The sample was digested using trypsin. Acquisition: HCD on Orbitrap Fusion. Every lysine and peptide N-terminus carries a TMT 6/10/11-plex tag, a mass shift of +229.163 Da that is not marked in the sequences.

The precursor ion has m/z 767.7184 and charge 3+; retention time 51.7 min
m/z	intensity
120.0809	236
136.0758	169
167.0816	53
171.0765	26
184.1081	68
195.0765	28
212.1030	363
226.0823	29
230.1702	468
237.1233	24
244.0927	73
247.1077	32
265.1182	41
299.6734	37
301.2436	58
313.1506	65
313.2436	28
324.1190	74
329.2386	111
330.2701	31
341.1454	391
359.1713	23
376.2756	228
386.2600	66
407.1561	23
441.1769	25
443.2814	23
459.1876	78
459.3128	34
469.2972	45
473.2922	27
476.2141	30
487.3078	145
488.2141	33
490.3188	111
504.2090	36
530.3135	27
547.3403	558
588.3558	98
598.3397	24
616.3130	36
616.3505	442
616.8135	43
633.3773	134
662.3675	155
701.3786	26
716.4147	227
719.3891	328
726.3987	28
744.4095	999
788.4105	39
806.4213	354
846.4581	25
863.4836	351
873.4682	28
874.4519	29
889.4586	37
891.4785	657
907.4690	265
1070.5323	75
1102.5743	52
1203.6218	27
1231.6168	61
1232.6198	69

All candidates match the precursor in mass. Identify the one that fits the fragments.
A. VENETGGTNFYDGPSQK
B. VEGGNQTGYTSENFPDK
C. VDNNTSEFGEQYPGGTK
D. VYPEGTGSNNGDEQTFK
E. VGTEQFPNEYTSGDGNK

E, VGTEQFPNEYTSGDGNK.

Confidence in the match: 99%
Peak identities: Imm-F at 120.0809; Imm-Y at 136.0758; internal PN-CO at 184.1081; internal PN at 212.1030; internal NE-H2O at 226.0823; tag ion at 230.1702; internal YT-CO at 237.1233; internal NE at 244.0927; internal YT-H2O at 247.1077; internal YT at 265.1182; a1 at 301.2436; b1 at 329.2386; internal PNE at 341.1454; internal FPN at 359.1713; y1 at 376.2756; b2 at 386.2600; internal NEY at 407.1561; a3 at 459.3128; b3-H2O at 469.2972; y2-NH3 at 473.2922; b3 at 487.3078; internal FPNE at 488.2141; y2 at 490.3188; internal PNEY at 504.2090; y3-NH3 at 530.3135; y3 at 547.3403; a4 at 588.3558; b4-H2O at 598.3397; b4 at 616.3505; y4 at 662.3675; y5-H2O at 701.3786; a5 at 716.4147; y5 at 719.3891; b5-H2O at 726.3987; b5 at 744.4095; y6-H2O at 788.4105; y6 at 806.4213; a6 at 863.4836; b6-H2O at 873.4682; b6-NH3 at 874.4519; y7-H2O at 889.4586; b6 at 891.4785; y7 at 907.4690; y8 at 1070.5323; b8 at 1102.5743; a9 at 1203.6218; b9 at 1231.6168; b9 isotope at 1232.6198